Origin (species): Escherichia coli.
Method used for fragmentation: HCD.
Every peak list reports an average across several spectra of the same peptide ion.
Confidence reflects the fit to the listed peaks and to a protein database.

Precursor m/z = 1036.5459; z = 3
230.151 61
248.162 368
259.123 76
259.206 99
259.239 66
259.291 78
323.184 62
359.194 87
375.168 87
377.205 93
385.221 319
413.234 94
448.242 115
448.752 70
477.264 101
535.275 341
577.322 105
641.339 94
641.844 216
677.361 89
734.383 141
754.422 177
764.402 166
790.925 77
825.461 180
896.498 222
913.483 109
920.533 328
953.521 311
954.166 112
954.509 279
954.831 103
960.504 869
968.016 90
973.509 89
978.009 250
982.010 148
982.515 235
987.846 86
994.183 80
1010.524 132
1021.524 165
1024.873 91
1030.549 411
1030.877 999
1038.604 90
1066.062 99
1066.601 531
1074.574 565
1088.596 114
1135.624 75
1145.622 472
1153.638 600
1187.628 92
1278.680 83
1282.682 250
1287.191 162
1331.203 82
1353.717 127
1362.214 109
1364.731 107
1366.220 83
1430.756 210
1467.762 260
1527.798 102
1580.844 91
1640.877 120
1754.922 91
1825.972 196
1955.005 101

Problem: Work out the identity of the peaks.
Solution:
1030.877: parent-NH3^3
960.504: y9
1153.638: b12
1074.574: b21^2
1066.601: b11
1145.622: y11
1030.549: parent-H2O^3
248.162: y2
535.275: y5
385.221: b3
953.521: b10
954.509: b10 iso1
1467.762: y14
1282.682: y12
978.009: y18^2
982.515: b19^2 iso1
896.498: b9
641.844: y12^2
1430.756: b28^2
1825.972: b18
825.461: b8
754.422: b7
764.402: b15^2
1021.524: y19^2
1287.191: b25^2
982.010: b19^2
734.383: y14^2
1010.524: b20^2
1353.717: y13
1640.877: b16
448.242: y4
1088.596: y10
1362.214: y27^2
913.483: b18^2
1364.731: b14
577.322: b12^2
1527.798: b15
1955.005: y18
477.264: b10^2
1066.062: b21-NH3^2
413.234: b8^2
641.339: b6
377.205: y3
1580.844: y15
1754.922: b17
1038.604: a11
677.361: y13^2
973.509: b19-NH3^2
359.194: y3-H2O
375.168: PNY internal
1278.680: b25-NH3^2
1366.220: b27^2
790.925: y15^2
1135.624: b12-H2O
448.752: b9^2
323.184: HGK internal
230.151: y2-H2O

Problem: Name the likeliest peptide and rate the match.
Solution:
- RLDNAALAAGISPNYINAHGKPQSISAETK - near certain, 99%

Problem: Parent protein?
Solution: 4-alpha-glucanotransferase (malQ, P15977), residues 5 to 34.

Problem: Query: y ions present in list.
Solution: y2, y3, y4, y5, y9, y10, y11, y12, y13, y14, y15, y18, y19 and y27.

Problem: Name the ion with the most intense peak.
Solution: m/z 1030.877 represents parent-NH3^3, namely the whole peptide after loss of ammonia.

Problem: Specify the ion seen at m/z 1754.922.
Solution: m/z 1754.922 is identified as b17, representing the first 17 residues (RLDNAALAAGISPNYIN), charge 1+.